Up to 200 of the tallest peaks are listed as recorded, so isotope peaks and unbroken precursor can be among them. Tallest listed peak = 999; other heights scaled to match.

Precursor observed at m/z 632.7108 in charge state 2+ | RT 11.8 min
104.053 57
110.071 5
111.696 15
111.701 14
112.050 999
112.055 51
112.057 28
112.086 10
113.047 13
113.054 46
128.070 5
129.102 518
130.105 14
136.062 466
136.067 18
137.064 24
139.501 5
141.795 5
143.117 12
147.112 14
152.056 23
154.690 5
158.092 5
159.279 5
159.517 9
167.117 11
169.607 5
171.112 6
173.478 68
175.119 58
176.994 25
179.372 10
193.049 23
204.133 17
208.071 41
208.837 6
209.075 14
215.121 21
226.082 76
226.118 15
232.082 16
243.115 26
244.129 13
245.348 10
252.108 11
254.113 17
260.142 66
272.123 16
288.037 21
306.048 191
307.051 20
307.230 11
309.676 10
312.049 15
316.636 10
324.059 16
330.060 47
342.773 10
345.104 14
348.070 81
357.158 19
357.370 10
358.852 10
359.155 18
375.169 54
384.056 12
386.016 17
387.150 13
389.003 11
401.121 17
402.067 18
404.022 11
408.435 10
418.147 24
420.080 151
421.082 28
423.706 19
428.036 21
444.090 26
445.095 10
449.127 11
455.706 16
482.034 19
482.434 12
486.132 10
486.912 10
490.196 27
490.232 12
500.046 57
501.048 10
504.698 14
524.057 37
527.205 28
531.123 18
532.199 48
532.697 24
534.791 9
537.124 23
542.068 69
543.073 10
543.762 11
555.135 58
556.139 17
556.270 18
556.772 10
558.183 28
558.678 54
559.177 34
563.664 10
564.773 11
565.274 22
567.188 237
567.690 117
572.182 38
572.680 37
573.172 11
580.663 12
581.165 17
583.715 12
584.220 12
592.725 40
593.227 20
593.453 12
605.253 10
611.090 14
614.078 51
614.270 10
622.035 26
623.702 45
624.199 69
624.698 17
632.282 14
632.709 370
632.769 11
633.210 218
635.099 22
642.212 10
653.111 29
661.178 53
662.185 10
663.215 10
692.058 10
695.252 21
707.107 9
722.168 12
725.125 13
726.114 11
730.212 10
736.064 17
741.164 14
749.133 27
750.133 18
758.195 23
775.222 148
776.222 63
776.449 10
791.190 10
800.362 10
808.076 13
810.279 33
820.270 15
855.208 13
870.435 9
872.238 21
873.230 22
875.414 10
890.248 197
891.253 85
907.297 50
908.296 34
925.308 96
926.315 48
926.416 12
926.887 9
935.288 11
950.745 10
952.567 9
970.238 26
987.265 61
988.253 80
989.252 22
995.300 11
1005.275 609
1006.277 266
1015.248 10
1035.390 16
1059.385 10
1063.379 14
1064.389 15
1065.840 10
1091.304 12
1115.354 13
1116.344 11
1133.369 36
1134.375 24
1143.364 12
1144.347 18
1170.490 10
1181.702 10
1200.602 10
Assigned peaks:
y1 +R	175.119
y2 +Y(ph)	418.147
y3 +Y(ph)	661.178
y4 +N	775.222
y5 +D	890.248
y6 +D	1005.275
y7 +K	1133.369
y7^2+	567.188
b2 +MK	260.142
b3 +D	375.169
b4 +D	490.196
y1-NH3	158.092
y2-NH3	401.121
y4-NH3	758.195
y5-H2O	872.238
y6-H2O	987.265
y6-NH3	988.253
y7-H2O	1115.354
y7-NH3	1116.344
y7-H2O^2+	558.183
y7-NH3^2+	558.678
b2-NH3	243.115
b3-H2O	357.158
p-H3PO4^2+	583.715
p-H2O^2+	623.702
p-NH3^2+	624.199
p^2+	632.709
internal-DDN	345.104
internal-KDD	359.155
M immonium	104.053
R-NH3 immonium	112.086
y7-NH3^2+ 13C	559.177
y7^2+ 13C	567.690
p-H3PO4^2+ 13C	584.220
p-NH3^2+ 13C	624.698
p^2+ 13C	633.210
y3 13C	662.185
y4 13C	776.222
y5 13C	891.253
y6-NH3 13C	989.252
y6 13C	1006.277
y7 13C	1134.375
Best match: MKDDNY(ph)Y(ph)R - 99%
Modifications: phosphorylation on Y6 and phosphorylation on Y7
Molecular formula: C47H71N13O22P2S
Calculated monoisotopic mass: 1263.4033 Da
Precursor mass error: +3.0 ppm
Backbone bonds with an ion: 7 of 7
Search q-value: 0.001
Protein: DUF1788 domain-containing protein (K1I37_02035, A0A9E6ZHA7)
Organism: Alicyclobacillus acidoterrestris
Measured neutral mass: 1263.407 Da

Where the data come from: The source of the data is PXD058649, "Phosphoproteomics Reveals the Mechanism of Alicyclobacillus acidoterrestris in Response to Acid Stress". Biological source: Alicyclobacillus acidoterrestris. Experimental condition: material: cells; medium: AAM medium. Digestion: trypsin. Mass spectrometer: Q Exactive HF. Fragmentation method: HCD.